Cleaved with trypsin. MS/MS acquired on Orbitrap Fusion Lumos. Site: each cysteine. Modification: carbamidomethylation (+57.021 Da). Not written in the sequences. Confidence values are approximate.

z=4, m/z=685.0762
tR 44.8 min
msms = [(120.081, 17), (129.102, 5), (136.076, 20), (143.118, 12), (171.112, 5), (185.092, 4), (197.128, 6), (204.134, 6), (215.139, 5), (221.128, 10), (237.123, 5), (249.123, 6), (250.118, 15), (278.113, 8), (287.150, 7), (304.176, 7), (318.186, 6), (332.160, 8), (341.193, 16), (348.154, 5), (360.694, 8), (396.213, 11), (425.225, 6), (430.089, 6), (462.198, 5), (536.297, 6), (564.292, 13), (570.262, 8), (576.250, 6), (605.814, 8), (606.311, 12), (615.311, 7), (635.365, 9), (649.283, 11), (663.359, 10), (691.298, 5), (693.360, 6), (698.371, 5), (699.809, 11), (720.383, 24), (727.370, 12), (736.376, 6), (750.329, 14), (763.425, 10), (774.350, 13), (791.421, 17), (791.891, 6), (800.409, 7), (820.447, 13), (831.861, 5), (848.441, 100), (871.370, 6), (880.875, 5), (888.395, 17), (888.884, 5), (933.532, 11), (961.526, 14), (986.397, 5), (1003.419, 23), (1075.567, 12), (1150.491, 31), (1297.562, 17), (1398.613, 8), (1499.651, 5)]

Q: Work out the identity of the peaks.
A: F immonium (120.081) | y1-H2O (129.102) | Y immonium (136.076) | int. GI-CO (143.118) | int. GI (171.112) | y2 (204.134) | int. TF-CO (221.128) | int. TF (249.123) | int. NY-CO (250.118) | int. NY (278.113) | b2-NH3 (287.150) | b2 (304.176) | y3 (341.193) | b6²⁺ (360.694) | b7²⁺ (396.213) | a4 (536.297) | b4 (564.292) | y5 (570.262) | a5 (635.365) | y11²⁺ (649.283) | b5 (663.359) | y12-NH3²⁺ (691.298) | y12²⁺ (699.809) | b6 (720.383) | y13²⁺ (750.329) | a7 (763.425) | y7 (774.350) | b7 (791.421) | a8 (820.447) | y14²⁺ (831.861) | b8 (848.441) | y8-NH3 (871.370) | y8 (888.395) | y15²⁺ (888.884) | a9 (933.532) | b9 (961.526) | y9-NH3 (986.397) | y9 (1003.419) | b10 (1075.567) | y10 (1150.491) | y11 (1297.562) | y12 (1398.613) | y13 (1499.651)

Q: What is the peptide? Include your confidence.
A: FRPYVGAGINYTTFFDNGFNDHGK (prob. 0.99)

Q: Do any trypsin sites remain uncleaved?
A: It has none.